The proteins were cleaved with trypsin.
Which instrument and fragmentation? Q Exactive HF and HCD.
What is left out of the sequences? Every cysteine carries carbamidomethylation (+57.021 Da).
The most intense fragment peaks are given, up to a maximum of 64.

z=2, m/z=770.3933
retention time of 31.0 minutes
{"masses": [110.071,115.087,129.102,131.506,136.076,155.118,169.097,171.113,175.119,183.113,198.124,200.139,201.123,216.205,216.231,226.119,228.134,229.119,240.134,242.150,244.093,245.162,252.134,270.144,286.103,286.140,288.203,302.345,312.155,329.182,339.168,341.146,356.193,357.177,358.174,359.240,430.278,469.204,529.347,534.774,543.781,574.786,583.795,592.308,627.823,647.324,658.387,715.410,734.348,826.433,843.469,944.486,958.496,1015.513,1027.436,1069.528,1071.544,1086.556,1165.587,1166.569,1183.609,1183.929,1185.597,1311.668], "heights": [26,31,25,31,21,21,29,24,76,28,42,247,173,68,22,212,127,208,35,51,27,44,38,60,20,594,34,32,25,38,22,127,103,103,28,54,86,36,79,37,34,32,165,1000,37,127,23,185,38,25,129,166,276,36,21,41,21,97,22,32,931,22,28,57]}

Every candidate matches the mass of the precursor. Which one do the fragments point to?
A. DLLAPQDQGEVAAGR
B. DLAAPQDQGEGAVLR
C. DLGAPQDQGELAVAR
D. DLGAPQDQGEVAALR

Choice D (DLGAPQDQGEVAALR). b and y ions matched: 4 for A, 5 for B, 15 for C and 18 for D.

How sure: almost certain
Assignments:
592.308  y11^2
1183.609  y11
286.140  b3
958.496  y9
226.119  internal PQ
229.119  b2
715.410  y7
201.123  a2
583.795  y11-17^2
843.469  y8
341.146  internal PQD
357.177  b4
1086.556  y10
430.278  y4
529.347  y5
175.119  y1
1311.668  y13
359.240  y3
242.150  internal LGA
198.124  internal PQ-28
1069.528  y10-17
329.182  a4
534.774  y10-18^2
627.823  y12^2
469.204  internal PQDQ
288.203  y2
543.781  y10^2
169.097  internal AP
244.093  internal QD
171.113  internal LG
658.387  y6
339.168  b4-18
1165.587  y11-18